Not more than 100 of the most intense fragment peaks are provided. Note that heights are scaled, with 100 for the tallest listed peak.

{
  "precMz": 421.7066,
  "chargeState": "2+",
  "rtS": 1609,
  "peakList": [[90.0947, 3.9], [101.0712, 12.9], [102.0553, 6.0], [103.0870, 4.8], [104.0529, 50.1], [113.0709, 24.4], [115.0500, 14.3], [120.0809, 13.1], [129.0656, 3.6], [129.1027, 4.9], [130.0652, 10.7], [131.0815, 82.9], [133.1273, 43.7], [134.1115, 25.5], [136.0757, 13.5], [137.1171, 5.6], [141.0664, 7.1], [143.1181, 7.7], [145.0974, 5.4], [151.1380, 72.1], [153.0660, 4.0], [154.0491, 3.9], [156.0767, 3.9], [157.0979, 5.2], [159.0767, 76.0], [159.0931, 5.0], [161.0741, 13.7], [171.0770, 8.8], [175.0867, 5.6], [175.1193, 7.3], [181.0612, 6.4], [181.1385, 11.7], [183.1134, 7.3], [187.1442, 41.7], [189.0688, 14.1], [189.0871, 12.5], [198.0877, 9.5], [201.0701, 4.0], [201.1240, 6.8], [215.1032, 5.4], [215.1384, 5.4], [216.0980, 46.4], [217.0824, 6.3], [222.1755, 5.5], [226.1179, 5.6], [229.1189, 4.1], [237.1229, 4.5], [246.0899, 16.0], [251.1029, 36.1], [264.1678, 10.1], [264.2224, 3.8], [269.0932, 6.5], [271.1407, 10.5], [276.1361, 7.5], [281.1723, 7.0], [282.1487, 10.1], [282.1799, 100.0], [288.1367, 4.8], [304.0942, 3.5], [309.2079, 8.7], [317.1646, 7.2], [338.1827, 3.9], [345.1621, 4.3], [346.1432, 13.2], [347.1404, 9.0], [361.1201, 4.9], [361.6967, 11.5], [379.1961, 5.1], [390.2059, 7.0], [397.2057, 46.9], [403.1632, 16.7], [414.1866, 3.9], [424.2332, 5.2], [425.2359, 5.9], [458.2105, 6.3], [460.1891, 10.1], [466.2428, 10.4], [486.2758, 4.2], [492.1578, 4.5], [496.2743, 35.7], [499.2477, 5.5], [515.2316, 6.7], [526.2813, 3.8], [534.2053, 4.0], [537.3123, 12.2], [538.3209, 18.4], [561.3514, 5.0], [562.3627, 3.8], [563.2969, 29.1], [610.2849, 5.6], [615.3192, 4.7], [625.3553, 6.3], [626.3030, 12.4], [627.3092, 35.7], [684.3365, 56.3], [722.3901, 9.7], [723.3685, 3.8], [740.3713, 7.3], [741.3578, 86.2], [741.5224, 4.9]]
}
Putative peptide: TGGMVDMK(+4.03) - firm, 99%
Theoretical neutral mass: 841.3976 Da
Precursor mass error: +1.3 ppm
Explained intensity: 60%
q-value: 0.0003
Protein: Splicing factor C9orf78 (C9orf78, Q9NZ63)
Species: Homo sapiens
Measured neutral mass: 841.399 Da
Residues the ladder does not order: none
Annotation: 282.1799 y2, 741.3578 y7, 131.0815 a2, 159.0767 b2, 151.1380 y1, 684.3365 y6, 104.0529 imm. M, 397.2057 y3, 216.0980 b3, 133.1273 y1-H2O, 627.3092 y5, 496.2743 y4, 134.1115 y1-NH3, 403.1632 internal-GMVD, 246.0899 internal-GGM, 115.0500 internal-GG, 189.0688 internal-GM, 161.0741 internal-GM-CO, 346.1432 internal-MVD, 264.1678 y2-H2O, 198.0877 b3-H2O, 347.1404 b4, 141.0664 b2-H2O, 610.2849 y5-NH3, 215.1032 internal-VD, 379.1961 y3-H2O, 288.1367 internal-GMV, 345.1621 internal-GGMV

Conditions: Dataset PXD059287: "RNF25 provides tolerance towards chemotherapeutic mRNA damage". Species: Homo sapiens. Sample conditions: strain: HAP1; material: cells; dose: 5 µM; time: 4 hours; extract: diGly (ubiquitin remnant) peptide enrichment. For digestion, trypsin was used. The instrument was Q Exactive Plus, and the fragmentation method was HCD.